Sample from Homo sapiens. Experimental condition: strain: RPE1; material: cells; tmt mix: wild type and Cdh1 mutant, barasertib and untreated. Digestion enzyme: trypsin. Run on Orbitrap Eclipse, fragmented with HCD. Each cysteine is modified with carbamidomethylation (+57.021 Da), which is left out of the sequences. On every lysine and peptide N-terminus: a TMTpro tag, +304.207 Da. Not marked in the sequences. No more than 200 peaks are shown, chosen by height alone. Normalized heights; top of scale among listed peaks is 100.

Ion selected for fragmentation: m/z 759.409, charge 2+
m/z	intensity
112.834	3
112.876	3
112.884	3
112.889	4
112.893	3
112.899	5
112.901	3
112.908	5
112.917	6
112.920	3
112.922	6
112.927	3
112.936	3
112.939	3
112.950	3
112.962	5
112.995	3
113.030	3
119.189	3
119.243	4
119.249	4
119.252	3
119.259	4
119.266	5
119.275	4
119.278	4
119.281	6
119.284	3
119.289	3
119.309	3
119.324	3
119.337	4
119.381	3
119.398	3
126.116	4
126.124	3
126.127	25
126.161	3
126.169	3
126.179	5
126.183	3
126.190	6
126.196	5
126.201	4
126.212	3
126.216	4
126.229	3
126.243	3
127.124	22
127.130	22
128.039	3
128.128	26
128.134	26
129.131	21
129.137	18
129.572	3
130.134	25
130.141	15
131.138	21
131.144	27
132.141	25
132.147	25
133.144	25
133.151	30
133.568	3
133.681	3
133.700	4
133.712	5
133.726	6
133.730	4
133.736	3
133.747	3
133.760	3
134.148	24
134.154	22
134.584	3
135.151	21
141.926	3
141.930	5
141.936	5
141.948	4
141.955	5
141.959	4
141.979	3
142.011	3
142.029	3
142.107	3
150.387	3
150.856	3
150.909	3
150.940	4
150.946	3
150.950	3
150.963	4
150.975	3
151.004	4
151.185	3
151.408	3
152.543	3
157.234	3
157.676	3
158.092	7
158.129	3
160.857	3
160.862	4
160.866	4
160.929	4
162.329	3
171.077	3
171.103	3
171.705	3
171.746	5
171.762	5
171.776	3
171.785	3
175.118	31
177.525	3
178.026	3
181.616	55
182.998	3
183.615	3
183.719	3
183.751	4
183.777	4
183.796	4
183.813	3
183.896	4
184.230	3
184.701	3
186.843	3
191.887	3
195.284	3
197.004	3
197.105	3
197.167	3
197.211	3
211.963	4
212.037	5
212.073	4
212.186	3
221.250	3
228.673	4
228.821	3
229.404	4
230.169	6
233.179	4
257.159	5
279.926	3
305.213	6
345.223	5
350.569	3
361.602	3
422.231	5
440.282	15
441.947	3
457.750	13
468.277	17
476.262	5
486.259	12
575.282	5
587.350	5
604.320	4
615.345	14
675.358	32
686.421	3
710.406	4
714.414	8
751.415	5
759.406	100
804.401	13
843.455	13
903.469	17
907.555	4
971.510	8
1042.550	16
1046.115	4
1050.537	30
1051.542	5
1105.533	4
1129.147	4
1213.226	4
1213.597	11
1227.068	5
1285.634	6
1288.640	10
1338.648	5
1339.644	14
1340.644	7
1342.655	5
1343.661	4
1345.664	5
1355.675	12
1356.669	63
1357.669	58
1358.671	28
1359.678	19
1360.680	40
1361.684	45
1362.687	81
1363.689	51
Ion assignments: 759.406 precursor++, 675.358 y7, 175.118 y1, 133.151 reporter, 1050.537 y10, 131.144 reporter, 128.134 reporter, 128.128 reporter, 132.141 reporter, 132.147 reporter, 133.144 reporter, 126.127 reporter, 130.134 reporter, 134.148 reporter, 127.124 reporter, 134.154 reporter, 127.130 reporter, 131.138 reporter, 129.131 reporter, 135.151 reporter, 129.137 reporter, 468.277 b1, 903.469 y9, 1042.550 b7, 130.141 reporter, 440.282 a1, 615.345 b2, 804.401 y8, 843.455 b4, 714.414 b3, 971.510 b6, 158.092 y1-NH3, 305.213 cleaved tag, 345.223 y3, 1051.542 y10 isotope, 257.159 y2-NH3, 476.262 y4, 587.350 a2, 126.116 reporter, 604.320 y6, 126.124 reporter, 686.421 a3
Peptide call: YFVEAGAMAVR
Confidence in the match: 99%
Intensity explained: 43%
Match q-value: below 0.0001
From protein: T-complex protein 1 subunit alpha (TCP1, P17987)
Species: Homo sapiens
Precursor neutral mass: 1516.803 Da
Order taken from the database: A9-V10